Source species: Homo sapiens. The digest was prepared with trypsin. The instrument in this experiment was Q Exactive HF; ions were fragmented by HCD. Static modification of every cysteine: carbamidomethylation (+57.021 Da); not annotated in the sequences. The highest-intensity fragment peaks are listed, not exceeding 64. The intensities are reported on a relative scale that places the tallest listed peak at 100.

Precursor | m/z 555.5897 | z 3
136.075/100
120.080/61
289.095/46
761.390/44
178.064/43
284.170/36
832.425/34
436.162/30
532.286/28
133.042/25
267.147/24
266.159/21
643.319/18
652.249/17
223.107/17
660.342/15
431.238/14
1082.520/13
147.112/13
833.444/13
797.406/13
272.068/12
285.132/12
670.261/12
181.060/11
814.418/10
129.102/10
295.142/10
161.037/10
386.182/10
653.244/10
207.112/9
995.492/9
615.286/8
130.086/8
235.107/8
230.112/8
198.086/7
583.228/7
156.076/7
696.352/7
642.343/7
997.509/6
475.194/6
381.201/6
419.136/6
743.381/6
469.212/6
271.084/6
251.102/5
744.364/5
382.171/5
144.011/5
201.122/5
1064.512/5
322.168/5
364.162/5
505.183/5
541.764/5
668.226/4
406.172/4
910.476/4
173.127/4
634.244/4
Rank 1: CQFFSYATQTFHK (99%)
Mods: only the fixed ones
Elemental formula: C77H105N19O21S
Calculated monoisotopic mass: 1663.7453 Da
Precursor mass error: +1.2 ppm
Share of listed intensity explained: 79%
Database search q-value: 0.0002
Protein match: Plasma kallikrein (KLKB1, P03952)
Location: 147-159
Residues the ladder does not order: C1-Q2
Peaks accounted for:
- imm. F, 120.080
- y1-H2O, 129.102
- y1-NH3, 130.086
- a1, 133.042
- imm. Y, 136.075
- y1, 147.112
- internal-FS-CO, 207.112
- internal-SY-CO, 223.107
- internal-TQ, 230.112
- internal-FS, 235.107
- internal-SY, 251.102
- y2-H2O, 266.159
- y2-NH3, 267.147
- b2-H2O, 271.084
- b2-NH3, 272.068
- y2, 284.170
- internal-FH, 285.132
- b2, 289.095
- internal-FF, 295.142
- internal-FFS-H2O, 364.162
- y6²⁺, 381.201
- internal-FFS, 382.171
- internal-TFH, 386.182
- b3-NH3, 419.136
- y3, 431.238
- b3, 436.162
- y4, 532.286
- y9²⁺, 541.764
- b4, 583.228
- y5-NH3, 643.319
- b5-H2O, 652.249
- y5, 660.342
- b5, 670.261
- y6-H2O, 743.381
- y6-NH3, 744.364
- y6, 761.390
- y7-H2O, 814.418
- y7, 832.425
- y8, 995.492
- y9-H2O, 1064.512
- y9, 1082.520